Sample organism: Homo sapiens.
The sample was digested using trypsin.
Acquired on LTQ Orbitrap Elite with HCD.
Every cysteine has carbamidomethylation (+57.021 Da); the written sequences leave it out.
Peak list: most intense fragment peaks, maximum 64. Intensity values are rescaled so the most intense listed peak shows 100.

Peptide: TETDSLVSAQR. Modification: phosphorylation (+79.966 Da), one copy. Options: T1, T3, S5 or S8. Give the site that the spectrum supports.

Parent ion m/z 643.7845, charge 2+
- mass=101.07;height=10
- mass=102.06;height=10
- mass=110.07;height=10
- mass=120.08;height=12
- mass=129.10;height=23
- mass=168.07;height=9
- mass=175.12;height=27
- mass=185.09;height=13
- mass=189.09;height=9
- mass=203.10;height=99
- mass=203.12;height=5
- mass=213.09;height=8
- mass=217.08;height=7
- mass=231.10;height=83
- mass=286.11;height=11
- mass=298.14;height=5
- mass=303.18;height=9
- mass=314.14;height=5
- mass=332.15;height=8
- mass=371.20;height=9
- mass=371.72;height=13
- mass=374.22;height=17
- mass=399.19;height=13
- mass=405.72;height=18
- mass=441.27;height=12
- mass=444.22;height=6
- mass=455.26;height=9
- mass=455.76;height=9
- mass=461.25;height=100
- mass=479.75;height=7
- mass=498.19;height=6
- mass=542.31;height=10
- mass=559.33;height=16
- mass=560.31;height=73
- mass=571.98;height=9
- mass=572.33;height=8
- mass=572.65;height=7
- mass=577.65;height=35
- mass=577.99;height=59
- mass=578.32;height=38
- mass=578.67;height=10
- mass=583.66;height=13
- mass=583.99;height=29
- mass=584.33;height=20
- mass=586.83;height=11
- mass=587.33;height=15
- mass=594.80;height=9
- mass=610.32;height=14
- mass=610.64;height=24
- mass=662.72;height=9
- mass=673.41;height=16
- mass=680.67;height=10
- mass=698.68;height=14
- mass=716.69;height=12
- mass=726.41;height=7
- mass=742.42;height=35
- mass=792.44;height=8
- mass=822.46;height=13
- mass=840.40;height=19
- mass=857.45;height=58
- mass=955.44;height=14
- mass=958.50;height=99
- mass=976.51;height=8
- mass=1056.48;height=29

There is a fit between b3 at 332.15, y7 at 840.40 and y8 at 955.44 and S5, and none between b3 at 332.15, y7 at 840.40 and y8 at 955.44 and T3. Evidence: y4 at 461.25, y5 at 560.31 and y6 at 673.41. Fits S5. Does not fit S8. A fit to b2 at 231.10, y7 at 840.40 and y9 at 1056.48 is obtained with S5 and not with T1. S5 carries the modification: TETDS(+79.97)LVSAQR.

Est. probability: 99%
Labelled peaks: 101.07 (imm(Q)), 102.06 (imm(E)), 175.12 (y1), 189.09 (internal TD-CO), 203.10 (a2), 213.09 (b2-H2O), 217.08 (internal TD), 231.10 (b2), 303.18 (y2), 314.14 (b3-H2O), 332.15 (b3), 371.72 (y7-H3PO4^2), 374.22 (y3), 444.22 (y4-NH3), 461.25 (y4), 479.75 (y9-H3PO4^2), 542.31 (y5-H2O), 560.31 (y5), 594.80 (precursor-H3PO4^2), 673.41 (y6), 742.42 (y7-H3PO4), 840.40 (y7), 857.45 (y8-H3PO4), 955.44 (y8), 958.50 (y9-H3PO4), 1056.48 (y9)